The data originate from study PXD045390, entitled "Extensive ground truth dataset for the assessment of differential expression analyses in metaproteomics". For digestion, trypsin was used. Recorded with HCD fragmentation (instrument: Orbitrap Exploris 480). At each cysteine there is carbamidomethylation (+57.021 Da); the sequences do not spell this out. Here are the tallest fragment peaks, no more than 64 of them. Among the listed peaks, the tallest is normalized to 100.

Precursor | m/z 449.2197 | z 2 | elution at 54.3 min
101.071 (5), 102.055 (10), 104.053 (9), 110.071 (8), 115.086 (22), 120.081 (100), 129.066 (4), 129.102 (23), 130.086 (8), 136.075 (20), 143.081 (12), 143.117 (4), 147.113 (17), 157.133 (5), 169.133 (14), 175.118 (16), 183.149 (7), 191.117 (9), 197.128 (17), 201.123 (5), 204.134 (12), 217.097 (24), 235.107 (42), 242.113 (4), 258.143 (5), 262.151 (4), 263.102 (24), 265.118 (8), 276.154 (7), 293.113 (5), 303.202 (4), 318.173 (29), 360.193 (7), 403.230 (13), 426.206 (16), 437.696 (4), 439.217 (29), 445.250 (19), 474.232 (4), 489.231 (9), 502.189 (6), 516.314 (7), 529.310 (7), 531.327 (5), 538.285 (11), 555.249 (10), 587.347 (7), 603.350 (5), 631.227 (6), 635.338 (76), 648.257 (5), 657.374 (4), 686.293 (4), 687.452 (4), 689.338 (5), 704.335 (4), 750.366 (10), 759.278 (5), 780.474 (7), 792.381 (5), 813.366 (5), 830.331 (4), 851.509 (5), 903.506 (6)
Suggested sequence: FDPVYEK
Probability: 99%
Alternatives: nothing close
Modifications: none; Molecular formula: C43H60N8O13; Intensity explained: 59%; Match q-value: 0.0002; Neutral mass: 896.425 Da; Order taken from the database: none
Ions assigned: 102.055 -> imm E, 120.081 -> imm F, 129.102 -> y1-H2O, 130.086 -> y1-NH3, 136.075 -> imm Y, 147.113 -> y1, 169.133 -> internal PV-CO, 197.128 -> internal PV, 235.107 -> a2, 258.143 -> y2-H2O, 263.102 -> b2, 265.118 -> internal YE-CO, 276.154 -> y2, 293.113 -> internal YE, 318.173 -> y5(2+), 360.193 -> internal PVY, 439.217 -> y3, 489.231 -> internal PVYE, 538.285 -> y4, 635.338 -> y5, 750.366 -> y6